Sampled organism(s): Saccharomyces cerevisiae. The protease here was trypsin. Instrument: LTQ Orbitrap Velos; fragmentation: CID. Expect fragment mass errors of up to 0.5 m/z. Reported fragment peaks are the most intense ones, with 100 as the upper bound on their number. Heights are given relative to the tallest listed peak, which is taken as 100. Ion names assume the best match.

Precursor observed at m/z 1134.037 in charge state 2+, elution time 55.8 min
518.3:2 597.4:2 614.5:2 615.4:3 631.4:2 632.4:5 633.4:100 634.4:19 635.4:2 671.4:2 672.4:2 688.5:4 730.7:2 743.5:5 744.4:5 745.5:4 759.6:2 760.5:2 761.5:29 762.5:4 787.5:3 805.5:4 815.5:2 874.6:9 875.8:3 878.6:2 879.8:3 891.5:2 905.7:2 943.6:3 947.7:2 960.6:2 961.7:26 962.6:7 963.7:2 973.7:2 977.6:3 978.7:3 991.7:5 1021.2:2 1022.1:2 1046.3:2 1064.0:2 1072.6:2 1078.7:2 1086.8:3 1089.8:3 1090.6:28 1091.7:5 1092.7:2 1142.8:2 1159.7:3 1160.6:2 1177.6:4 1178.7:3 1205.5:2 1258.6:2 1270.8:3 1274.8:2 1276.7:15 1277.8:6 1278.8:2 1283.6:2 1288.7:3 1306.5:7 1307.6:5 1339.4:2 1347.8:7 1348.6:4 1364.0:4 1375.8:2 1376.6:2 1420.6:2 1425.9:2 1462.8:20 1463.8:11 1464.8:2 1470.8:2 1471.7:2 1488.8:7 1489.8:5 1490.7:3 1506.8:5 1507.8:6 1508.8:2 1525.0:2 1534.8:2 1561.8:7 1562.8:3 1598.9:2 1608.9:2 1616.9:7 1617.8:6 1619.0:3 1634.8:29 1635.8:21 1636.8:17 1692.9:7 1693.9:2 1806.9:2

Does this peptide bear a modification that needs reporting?
Yes. What should be reported: a heavy SILAC label on R19.

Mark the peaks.
633.4,y5
761.5,y6 +Q
874.6,y7 +L
961.7,y8 +S
1090.6,y9 +E
1276.7,y10 +W
1347.8,y11 +A
1462.8,y12 +D
1561.8,y13 +V
1692.9,y14 +M
805.5,b7
1177.6,b10 +DAW
1306.5,b11 +E
1506.8,b13 +SL
1634.8,b14 +Q
518.3,y4-H2O
615.4,y5-H2O
743.5,y6-H2O
744.4,y6-NH3
943.6,y8-H2O
688.5,b6-H2O
787.5,b7-H2O
1159.7,b10-H2O
1288.7,b11-H2O
1375.8,b12-H2O
1488.8,b13-H2O
1616.9,b14-H2O
634.4,y5 13C
762.5,y6 13C
875.8,y7 13C
962.6,y8 13C
1091.7,y9 13C
1160.6,b10-H2O 13C
1178.7,b10 13C
1277.8,y10 13C
1307.6,b11 13C
1348.6,y11 13C
1463.8,y12 13C
1489.8,b13-H2O 13C
1507.8,b13 13C
1562.8,y13 13C
1635.8,b14 13C
1693.9,y14 13C

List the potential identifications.
1. TSSWLMVDAWESLQPSYTR(+10.01), confident

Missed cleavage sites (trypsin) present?
The peptide contains none.

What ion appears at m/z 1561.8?
m/z 1561.8, ion y13, the last 13 residues (VDAWESLQPSYTR), charge 1+.

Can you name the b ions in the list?
b7, b10, b11, b13 and b14.